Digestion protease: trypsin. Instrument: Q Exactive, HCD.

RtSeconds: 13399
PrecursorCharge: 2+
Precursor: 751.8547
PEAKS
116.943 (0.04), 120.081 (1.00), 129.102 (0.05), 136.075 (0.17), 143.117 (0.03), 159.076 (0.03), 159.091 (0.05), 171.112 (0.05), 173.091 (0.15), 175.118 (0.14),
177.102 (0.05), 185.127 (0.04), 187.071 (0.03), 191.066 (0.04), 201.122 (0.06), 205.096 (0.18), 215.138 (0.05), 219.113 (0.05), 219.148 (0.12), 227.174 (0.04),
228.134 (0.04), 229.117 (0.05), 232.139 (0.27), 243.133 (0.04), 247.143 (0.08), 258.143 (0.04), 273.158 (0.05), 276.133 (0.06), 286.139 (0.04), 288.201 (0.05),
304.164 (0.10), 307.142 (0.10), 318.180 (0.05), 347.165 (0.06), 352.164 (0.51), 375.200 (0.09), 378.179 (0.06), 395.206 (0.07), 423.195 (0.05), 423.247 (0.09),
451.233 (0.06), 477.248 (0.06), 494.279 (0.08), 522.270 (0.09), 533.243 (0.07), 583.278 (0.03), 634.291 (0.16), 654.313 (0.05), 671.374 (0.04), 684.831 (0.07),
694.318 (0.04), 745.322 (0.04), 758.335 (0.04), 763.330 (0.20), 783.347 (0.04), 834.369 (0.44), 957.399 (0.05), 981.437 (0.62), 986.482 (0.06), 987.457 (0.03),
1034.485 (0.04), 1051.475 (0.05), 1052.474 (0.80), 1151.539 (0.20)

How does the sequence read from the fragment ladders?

Since the precursor at m/z 751.8547 has charge 2+, its neutral mass is 1501.695 Da.

y series (read from the C-terminus; start 19.018, water plus a proton):
y1 175.118: +156.100 = R
y2 232.139: +57.021 = G
y3 347.165: +115.026 = a gap consistent with D
y4 533.243: +186.078 = W
y5 634.291: +101.048 = T
y6 763.330: +129.039 = E
y7 834.369: +71.039 = A
y8 981.437: +147.068 = F
y9 1052.474: +71.037 = A
y10 1151.539: +99.065 = V
From the last y ion to the intact peptide (MH+): 351.16 = an unassigned stretch

b series, reading in from the N-terminus, initial value a proton (1.007):
b2 205.096: +204.089 = a gap that could be F + G
b3 352.164: +147.068 = F
b4 451.233: +99.069 = V
b5 522.270: +71.037 = A

Combined: [204.089]FVAFAETW[115.026]GR. These steps give only the mass of each gap.

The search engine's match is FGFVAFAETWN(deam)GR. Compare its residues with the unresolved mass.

204.089: FG, 204.090 by calculation
115.026: N(deam), 115.027 by calculation
Its calculated mass is 1501.699 Da, and the precursor gives 1501.695.

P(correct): 0.99
Explained peaks:
175.118 y(1)
232.139 y(2)
347.165 y(3)
533.243 y(4)
634.291 y(5)
763.330 y(6)
834.369 y(7)
981.437 y(8)
1052.474 y(9)
1151.539 y(10)
205.096 b(2)
352.164 b(3)
451.233 b(4)
522.270 b(5)
745.322 y(6)-H2O
177.102 a(2)
143.117 int VA-CO
171.112 int VA
219.113 int AF
219.148 int FV-CO
247.143 int FV
304.164 int GFV
318.180 int FVA
375.200 int GFVA
120.081 immonium F
159.091 immonium W